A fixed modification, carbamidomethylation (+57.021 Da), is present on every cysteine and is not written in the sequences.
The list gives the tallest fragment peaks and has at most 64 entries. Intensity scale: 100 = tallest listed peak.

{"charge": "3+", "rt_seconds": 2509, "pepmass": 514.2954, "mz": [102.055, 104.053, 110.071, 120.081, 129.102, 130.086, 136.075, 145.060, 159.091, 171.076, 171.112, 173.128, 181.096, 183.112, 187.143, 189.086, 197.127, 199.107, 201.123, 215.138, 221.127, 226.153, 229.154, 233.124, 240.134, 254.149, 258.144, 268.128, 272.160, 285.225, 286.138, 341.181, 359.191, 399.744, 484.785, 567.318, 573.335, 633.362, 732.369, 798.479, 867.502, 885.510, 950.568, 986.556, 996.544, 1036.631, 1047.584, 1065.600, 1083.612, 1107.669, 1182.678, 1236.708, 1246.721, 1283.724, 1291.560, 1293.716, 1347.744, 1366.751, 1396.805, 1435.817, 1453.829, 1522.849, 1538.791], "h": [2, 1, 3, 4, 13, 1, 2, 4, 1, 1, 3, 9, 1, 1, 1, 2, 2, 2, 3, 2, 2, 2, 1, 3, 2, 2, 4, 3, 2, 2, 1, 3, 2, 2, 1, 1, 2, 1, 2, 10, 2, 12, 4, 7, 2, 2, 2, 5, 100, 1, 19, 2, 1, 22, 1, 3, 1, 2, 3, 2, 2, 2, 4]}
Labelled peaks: {"y5": 573.335, "y7 +PK": 798.479, "y7^2": 399.744, "y8 +S": 885.510, "y9 +T": 986.556, "y10 +P": 1083.612, "y11 +V": 1182.678, "y12 +T": 1283.724, "y13 +L": 1396.805, "y14 +G": 1453.829, "b2 +SG": 145.060, "b3 +L": 258.144, "b4 +T": 359.191, "y8-H2O": 867.502, "y10-H2O": 1065.600, "y12-H2O^2": 633.362, "y14-H2O": 1435.817, "b3-H2O": 240.134, "b4-H2O": 341.181, "TS-H2O internal": 171.076, "GL internal": 171.112, "TV-CO internal": 173.128, "PT-H2O internal": 181.096, "TV-H2O internal": 183.112, "LT-CO internal": 187.143, "TS internal": 189.086, "VP internal": 197.127, "PT internal": 199.107, "TV internal": 201.123, "LT internal": 215.138, "PK internal": 226.153, "GLT-H2O internal": 254.149, "PTS-H2O internal": 268.128, "GLT internal": 272.160, "PTS internal": 286.138}
Possible identities:
  SGLTVPTSPKGRLLD (confident)
Mass error: +1.5 ppm | Matched intensity: 79% | Bonds covered: 9 of 14 | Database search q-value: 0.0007 | Source protein: Programmed cell death protein 4 (PDCD4, Q53EL6) | Residues: 87-101 | Taxon: Homo sapiens

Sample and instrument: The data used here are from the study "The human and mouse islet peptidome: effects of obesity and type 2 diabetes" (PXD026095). Organisms in this study: Homo sapiens and Mus musculus. The spectra come from peptides that were not subjected to protease digestion. Acquisition was done on Q Exactive.